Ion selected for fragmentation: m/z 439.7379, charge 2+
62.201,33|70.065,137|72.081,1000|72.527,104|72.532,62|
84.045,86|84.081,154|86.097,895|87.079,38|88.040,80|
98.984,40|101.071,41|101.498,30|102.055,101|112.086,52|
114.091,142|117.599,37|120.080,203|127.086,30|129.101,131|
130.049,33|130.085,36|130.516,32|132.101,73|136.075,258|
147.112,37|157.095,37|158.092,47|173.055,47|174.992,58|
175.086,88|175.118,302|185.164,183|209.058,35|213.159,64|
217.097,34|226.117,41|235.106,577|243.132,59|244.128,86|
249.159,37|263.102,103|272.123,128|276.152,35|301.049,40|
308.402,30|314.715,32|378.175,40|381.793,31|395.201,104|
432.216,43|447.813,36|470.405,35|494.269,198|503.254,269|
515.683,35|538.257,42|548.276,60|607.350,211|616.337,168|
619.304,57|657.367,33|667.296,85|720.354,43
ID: DGVIVYGR
Conf.: high
Molecular formula: C39H63N11O12 | Source protein: Putative Blue copper protein (Modular protein) (NITMOv2_3829, A0A0K2GGX5) | Protein positions: 113-120 | Species: Nitrospira moscoviensis | Observed mass: 877.461 Da
Annotation: 175.118: y(1), 395.201: y(3), 494.269: y(4), 607.350: y(5), 173.055: b(2), 272.123: b(3), 158.092: y(1)-NH3, 378.175: y(3)-NH3, 88.040: a(1), 244.128: a(3), 129.101: int GV-CO, 157.095: int GV, 185.164: int VI-CO, 213.159: int VI, 72.081: immonium V, 86.097: immonium L/I, 112.086: immonium R-NH3, 136.075: immonium Y

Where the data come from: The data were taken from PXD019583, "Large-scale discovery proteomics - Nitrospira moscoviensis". organism=Nitrospira moscoviensis. Experimental condition: run type: fraction series; strain: M-1; genome: NZ_CP011801.1; material: cells; medium: NOB mineral salts medium with nitrite; setting: membrane bioreactor, steady state; extract: soluble protein fraction, high pH reversed-phase fractionated; fraction: high pH fraction 2. Proteins were proteolysed with trypsin. Mass spectrometer: Q Exactive.